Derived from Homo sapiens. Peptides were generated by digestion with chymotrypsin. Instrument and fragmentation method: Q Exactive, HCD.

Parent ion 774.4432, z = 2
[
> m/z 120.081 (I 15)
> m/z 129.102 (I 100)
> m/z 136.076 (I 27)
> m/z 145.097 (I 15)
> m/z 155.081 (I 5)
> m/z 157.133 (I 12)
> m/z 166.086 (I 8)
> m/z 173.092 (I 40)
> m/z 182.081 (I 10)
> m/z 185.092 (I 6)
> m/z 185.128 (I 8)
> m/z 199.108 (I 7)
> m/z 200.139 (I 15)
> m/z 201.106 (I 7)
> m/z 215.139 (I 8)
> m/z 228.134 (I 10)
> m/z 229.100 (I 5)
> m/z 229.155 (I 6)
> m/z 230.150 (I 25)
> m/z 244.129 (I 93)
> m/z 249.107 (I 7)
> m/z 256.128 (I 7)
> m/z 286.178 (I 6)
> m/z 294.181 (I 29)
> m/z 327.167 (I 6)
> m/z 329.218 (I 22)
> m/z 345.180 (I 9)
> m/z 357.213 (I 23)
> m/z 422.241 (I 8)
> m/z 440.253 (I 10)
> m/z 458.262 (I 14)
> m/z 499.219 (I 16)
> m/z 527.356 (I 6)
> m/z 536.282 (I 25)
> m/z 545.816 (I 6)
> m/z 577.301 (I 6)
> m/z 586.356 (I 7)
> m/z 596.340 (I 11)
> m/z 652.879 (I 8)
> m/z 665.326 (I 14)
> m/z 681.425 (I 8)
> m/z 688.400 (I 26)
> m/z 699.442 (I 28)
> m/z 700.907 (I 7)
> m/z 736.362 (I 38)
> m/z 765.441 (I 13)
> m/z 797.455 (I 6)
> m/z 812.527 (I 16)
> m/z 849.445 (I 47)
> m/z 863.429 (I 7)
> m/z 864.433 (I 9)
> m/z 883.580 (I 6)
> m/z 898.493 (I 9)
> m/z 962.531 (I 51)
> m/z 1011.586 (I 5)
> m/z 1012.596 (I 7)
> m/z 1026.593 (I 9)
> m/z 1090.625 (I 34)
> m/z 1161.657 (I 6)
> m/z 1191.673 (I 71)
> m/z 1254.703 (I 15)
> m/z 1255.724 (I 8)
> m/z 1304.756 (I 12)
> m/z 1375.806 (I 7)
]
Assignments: 166.086 -> y1 +F, 294.181 -> y2 +K, 422.241 -> y4 +GA, 536.282 -> y6 +GG, 665.326 -> y7 +E, 736.362 -> y8 +A, 849.445 -> y9 +L, 962.531 -> y10 +I, 1090.625 -> y11 +K, 545.816 -> y11++, 1191.673 -> y12 +T, 596.340 -> y12++, 1304.756 -> y13 +I, 652.879 -> y13++, 1375.806 -> y14 +A, 688.400 -> y14++, 173.092 -> b2 +TA, 244.129 -> b3 +A, 357.213 -> b4 +I, 458.262 -> b5 +T, 586.356 -> b6 +K, 699.442 -> b7 +I, 812.527 -> b8 +L, 1012.596 -> b10 +AE, 1254.703 -> b14, 155.081 -> b2-H2O, 440.253 -> b5-H2O, 681.425 -> b7-H2O, 145.097 -> a2, 329.218 -> a4, 765.441 -> p-H2O++, 157.133 -> int AI-CO, 185.128 -> int AI, 200.139 -> int AK, 215.139 -> int IT, 230.150 -> int TK, 286.178 -> int AIT, 120.081 -> imm(F)
Candidate sequences:
1) TAAITKILAEGGGAKF (firm, 99%)
PTMs: none
Chemical formula: C70H118N18O21
Theoretical neutral mass: 1546.8719 Da
Precursor mass error: -0.0 ppm
Share of listed intensity explained: 72%
Cleavages seen: 12 of 15
Source protein: Elongation factor Tu, mitochondrial (TUFM, P49411)
Location: 77-92
Precursor neutral mass: 1546.872 Da